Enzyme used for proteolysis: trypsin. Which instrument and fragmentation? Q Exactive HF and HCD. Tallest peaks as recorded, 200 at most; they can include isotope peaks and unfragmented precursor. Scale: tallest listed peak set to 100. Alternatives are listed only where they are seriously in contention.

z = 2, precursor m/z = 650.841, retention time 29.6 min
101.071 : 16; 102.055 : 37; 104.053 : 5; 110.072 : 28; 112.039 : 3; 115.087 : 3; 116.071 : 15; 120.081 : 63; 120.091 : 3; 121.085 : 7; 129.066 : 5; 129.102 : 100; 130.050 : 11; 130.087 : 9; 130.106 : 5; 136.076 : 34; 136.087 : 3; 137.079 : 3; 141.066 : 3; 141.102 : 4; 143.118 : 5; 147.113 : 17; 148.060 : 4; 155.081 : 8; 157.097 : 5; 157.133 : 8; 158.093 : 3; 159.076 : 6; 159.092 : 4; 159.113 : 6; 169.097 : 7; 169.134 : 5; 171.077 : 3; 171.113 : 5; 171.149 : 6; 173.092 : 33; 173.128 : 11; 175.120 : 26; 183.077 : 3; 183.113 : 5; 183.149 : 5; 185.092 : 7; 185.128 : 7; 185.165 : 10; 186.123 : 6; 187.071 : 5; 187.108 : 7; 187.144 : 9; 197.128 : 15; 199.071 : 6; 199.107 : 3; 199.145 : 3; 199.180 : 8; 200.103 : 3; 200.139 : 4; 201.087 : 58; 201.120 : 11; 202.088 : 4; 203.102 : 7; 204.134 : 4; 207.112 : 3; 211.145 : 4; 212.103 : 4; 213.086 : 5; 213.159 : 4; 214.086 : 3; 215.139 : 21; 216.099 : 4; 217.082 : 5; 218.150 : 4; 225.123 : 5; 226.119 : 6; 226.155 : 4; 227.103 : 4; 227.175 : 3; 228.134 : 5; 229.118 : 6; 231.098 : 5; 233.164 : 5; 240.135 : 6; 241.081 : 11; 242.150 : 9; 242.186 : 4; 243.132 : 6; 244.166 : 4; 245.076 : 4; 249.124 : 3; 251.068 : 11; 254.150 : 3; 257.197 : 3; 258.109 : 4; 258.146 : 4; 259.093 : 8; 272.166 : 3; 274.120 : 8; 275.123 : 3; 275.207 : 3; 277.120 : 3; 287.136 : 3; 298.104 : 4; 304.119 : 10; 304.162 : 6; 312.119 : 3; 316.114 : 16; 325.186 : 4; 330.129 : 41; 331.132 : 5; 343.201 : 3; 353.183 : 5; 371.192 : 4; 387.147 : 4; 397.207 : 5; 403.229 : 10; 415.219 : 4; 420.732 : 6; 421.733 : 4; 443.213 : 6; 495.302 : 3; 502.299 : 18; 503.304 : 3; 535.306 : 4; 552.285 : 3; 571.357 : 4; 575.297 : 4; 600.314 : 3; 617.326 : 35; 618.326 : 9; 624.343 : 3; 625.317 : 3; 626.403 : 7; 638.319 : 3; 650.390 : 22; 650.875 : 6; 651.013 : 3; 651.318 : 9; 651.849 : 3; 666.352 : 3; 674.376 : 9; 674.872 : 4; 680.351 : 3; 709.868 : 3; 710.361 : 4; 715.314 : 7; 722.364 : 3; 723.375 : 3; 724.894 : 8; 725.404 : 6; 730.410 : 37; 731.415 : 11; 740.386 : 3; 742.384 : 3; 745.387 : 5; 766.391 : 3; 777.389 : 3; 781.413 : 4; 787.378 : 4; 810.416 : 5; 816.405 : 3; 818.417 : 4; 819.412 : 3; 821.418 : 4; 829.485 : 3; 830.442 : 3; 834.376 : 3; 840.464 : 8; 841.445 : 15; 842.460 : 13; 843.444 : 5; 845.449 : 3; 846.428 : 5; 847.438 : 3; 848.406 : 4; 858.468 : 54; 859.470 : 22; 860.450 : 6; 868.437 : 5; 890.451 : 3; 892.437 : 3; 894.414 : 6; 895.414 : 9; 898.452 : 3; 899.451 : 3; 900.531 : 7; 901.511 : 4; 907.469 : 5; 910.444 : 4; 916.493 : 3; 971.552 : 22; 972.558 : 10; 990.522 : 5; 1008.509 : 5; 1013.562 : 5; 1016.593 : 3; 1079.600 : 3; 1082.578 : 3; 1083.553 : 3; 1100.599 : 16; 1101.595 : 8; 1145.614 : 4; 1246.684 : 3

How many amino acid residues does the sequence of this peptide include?
11 residues long.

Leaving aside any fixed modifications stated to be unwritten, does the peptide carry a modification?
None.

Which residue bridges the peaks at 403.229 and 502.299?
Measured gap 99.070 versus residue mass 99.068: a match to valine (V).

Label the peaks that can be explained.
y1 +R at 175.120, y2 +E at 304.162, y3 +V at 403.229, y4 +V at 502.299, y5 +D at 617.326, y6 +I at 730.410, y7 +Q at 858.468, y8 +I at 971.552, y9 +E at 1100.599, b2 +AE at 201.087, b3 +E at 330.129, b4 +I at 443.213, b8 at 898.452, y1-NH3 at 158.093, y2-NH3 at 287.136, y7-H2O at 840.464, y7-NH3 at 841.445, y7-H2O(2+) at 420.732, y9-H2O at 1082.578, b2-H2O at 183.077, b3-H2O at 312.119, b6-H2O at 666.352, a2 at 173.092, a4 at 415.219, EIQ-H2O internal at 353.183, EIQ internal at 371.192, imm Q at 101.071, imm E at 102.055, b2 13C at 202.088, b3 13C at 331.132, y4 13C at 503.304, y5 13C at 618.326, y6 13C at 731.415, y7 13C at 859.470, b8 13C at 899.451, y8 13C at 972.558, y9 13C at 1101.595

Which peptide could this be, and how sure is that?
AEEIQIDVVER (99%)

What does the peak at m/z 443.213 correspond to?
m/z 443.213 is labelled b4, which refers to the first 4 residues (AEEI), charge 1+.